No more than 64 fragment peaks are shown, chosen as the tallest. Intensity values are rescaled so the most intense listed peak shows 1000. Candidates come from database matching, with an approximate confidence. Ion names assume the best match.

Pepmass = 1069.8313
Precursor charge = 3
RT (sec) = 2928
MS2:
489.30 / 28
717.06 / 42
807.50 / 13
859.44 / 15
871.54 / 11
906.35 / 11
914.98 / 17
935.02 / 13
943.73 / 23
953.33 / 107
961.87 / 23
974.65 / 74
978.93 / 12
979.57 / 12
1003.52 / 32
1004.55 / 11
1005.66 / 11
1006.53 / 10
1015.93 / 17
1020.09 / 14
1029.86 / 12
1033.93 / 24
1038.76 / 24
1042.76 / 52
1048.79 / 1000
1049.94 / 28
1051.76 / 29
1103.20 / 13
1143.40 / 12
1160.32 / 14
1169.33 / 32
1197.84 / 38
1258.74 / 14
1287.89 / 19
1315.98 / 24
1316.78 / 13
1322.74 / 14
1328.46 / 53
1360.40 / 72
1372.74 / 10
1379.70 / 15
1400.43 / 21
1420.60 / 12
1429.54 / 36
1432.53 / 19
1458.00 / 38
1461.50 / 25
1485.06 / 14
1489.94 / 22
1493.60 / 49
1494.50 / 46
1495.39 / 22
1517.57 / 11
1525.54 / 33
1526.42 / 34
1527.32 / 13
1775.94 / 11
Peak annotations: 974.65 y31(3+); 1360.40 b27(2+); 717.06 y15(2+); 1197.84 y26(2+); 1003.52 y11; 1169.33 y25(2+); 489.30 y5; 1461.50 y31(2+); 1038.76 b20(2+); 943.73 y20(2+); 1004.55 y11 iso1
Matches:
1) [+229.1629]-GP[+15.9949]P[+15.9949]GPM[+15.9949]GPP[+15.9949]GLAGPP[+15.9949]GESGREGSP[+15.9949]GAEGSP[+15.9949]GR	0.15
2) [+229.1629]-GPP[+15.9949]GP[+15.9949]M[+15.9949]GPP[+15.9949]GLAGPP[+15.9949]GESGREGSP[+15.9949]GAEGSP[+15.9949]GR	0.15
3) [+229.1629]-GP[+15.9949]P[+15.9949]GP[+15.9949]MGPP[+15.9949]GLAGPP[+15.9949]GESGREGSP[+15.9949]GAEGSP[+15.9949]GR	0.05
4) another sequence or form	0.65
Neutral mass: 3206.472 Da

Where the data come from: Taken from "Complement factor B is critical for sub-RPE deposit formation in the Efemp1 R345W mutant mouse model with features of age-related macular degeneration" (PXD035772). The sample was prepared from Mus musculus. Whole eyes minus lens; reduction, alkylation, ethanol-chloroform precipitation, trypsin digestion, TMT11 labelling, pooled, high-pH reversed-phase fractionation into 12 fractions, SPS-MS3 on Orbitrap Fusion Lumos. Cleavage enzyme: trypsin. Acquisition details: instrument Orbitrap Fusion Lumos, fragmentation CID. The fragment scans are low resolution (about ±0.5 m/z).